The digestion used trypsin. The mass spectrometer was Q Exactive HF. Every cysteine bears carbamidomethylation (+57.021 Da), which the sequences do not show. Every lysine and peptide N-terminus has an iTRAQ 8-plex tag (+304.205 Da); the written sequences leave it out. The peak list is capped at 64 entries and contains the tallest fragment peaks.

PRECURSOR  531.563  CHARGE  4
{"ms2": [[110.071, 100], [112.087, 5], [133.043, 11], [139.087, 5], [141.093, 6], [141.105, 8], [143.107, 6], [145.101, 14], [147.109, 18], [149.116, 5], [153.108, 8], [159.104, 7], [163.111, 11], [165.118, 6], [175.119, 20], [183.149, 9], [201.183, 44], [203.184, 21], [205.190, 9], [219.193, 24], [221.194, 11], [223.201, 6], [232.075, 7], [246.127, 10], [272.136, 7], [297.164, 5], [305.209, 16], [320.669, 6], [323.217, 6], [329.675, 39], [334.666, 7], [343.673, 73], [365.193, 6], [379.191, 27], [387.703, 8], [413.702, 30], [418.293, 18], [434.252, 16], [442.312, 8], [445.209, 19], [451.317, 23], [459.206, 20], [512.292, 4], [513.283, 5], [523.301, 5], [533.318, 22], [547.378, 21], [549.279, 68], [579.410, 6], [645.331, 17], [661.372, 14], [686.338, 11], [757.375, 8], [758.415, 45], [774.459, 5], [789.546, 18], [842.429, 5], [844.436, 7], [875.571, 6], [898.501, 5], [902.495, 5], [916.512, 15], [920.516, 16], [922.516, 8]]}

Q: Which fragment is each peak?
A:
m/z 451.317: y1
m/z 442.312: y2^2
m/z 547.378: y4^2
m/z 434.252: b1
m/z 549.279: b2
m/z 686.338: b3
m/z 343.673: b3^2
m/z 757.375: b4
m/z 379.191: b4^2
m/z 459.206: b5^2
m/z 334.666: b3-H2O^2
m/z 110.071: H immonium
m/z 133.043: C(cam) immonium
m/z 305.209: tag ion

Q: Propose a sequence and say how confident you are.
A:
1. EDHACIPIKK, 0.99

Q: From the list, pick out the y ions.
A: y1, y2 and y4.

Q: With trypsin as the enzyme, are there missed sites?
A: Uncut after K9; total 1.